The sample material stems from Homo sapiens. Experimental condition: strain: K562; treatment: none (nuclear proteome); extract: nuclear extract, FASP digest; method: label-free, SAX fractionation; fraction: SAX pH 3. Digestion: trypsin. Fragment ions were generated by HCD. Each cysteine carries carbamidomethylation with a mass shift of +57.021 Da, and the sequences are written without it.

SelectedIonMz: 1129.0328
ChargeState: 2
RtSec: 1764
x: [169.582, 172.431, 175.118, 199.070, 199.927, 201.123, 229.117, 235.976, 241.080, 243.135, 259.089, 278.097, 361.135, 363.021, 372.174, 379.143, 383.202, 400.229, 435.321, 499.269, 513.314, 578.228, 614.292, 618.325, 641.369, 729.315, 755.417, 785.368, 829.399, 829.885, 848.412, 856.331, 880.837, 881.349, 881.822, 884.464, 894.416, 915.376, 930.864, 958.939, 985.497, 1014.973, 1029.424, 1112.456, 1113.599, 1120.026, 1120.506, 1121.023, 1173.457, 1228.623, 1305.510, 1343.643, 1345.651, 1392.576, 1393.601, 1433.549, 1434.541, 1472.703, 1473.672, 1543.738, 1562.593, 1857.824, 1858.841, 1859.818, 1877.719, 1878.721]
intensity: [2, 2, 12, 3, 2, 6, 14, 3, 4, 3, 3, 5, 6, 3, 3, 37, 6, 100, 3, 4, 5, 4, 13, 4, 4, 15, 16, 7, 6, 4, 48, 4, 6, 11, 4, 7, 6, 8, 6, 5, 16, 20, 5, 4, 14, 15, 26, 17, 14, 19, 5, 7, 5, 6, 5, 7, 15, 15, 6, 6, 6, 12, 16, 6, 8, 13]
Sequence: VELEENAEDDKTENQIPQR
How sure: high, 99%
Chemical formula: C92H149N27O39; Precursor error: +0.2 ppm; Share of listed intensity explained: 53%; Protein: Ankyrin repeat domain-containing protein 12 (ANKRD12, Q6UB98); Protein positions: 1716-1734; Organism: Homo sapiens; Observed mass: 2256.051 Da; Residues whose order the peaks leave open: V1-E2, L3-E5, P17-Q18
Annotation:
* 175.118 = y1 +R
* 400.229 = y3 +PQ
* 513.314 = y4 +I
* 641.369 = y5 +Q
* 755.417 = y6 +N
* 884.464 = y7 +E
* 985.497 = y8 +T
* 1113.599 = y9 +K
* 1228.623 = y10 +D
* 1343.643 = y11 +D
* 1472.703 = y12 +E
* 1543.738 = y13 +A
* 829.399 = y14(2+) +N
* 1014.973 = y17(2+) +LEE
* 229.117 = b2 +VE
* 785.368 = b7
* 1029.424 = b9 +ED
* 1857.824 = b16
* 383.202 = y3-NH3
* 201.123 = a2
* 1120.026 = p-H2O(2+)
* 1120.506 = p-NH3(2+)
* 241.080 = int EE-H2O
* 243.135 = int EL
* 259.089 = int EE
* 372.174 = int ELE
* 1858.841 = b16 isotope